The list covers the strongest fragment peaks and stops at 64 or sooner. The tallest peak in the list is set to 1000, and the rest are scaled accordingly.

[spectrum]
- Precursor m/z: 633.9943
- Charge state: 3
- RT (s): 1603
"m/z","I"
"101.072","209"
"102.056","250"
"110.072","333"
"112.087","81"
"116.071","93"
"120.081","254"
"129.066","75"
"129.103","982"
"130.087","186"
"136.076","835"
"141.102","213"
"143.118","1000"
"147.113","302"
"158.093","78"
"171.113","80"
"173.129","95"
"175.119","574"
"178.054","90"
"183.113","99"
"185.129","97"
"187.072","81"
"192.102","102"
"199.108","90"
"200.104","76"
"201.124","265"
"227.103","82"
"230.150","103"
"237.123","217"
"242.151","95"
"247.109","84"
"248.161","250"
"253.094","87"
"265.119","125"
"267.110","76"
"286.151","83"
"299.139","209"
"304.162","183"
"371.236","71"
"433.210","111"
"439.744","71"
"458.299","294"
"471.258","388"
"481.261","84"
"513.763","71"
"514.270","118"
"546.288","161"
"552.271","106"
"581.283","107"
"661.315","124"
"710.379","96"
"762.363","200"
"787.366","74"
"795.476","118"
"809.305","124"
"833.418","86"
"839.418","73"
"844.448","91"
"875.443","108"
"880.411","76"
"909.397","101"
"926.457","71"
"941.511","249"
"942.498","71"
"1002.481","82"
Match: [Carbamidomethyl]-LKNKHEAM[Oxidation]ITDLEER [0.60]; else LKNKH[Carbamidomethyl]EAM[Oxidation]ITDLEER [0.10]; else LK[Carbamidomethyl]NKHEAM[Oxidation]ITDLEER [0.05]; else LKNK[Carbamidomethyl]HEAM[Oxidation]ITDLEER [0.05]
From protein: Myosin-9 (MYH9, P35579); Residues: 1021-1035
Annotation (first sequence): {"175.119": "y1 +R", "304.162": "y2 +E", "433.210": "y3 +E", "546.288": "y4 +L", "661.315": "y5 +D", "762.363": "y6 +T", "875.443": "y7 +I", "171.113": "b1 +[Carbamidomethyl]-L", "439.744": "b7++", "158.093": "y1-NH3", "286.151": "y2-H2O", "141.102": "b2-H2O++", "143.118": "a1", "102.056": "imm. E", "110.072": "imm. H", "112.087": "imm. R-NH3"}

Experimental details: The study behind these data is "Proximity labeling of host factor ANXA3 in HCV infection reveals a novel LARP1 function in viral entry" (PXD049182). Sample details: organism: Homo sapiens; hepatitis C virus; strain: Huh7.5; material: cell lysate streptavidin pull-down; extract: biotinylated proteins, streptavidin enrichment, in-gel trypsin digest. Enzymatic digestion was performed using trypsin. Instrument and fragmentation method: Q Exactive, HCD.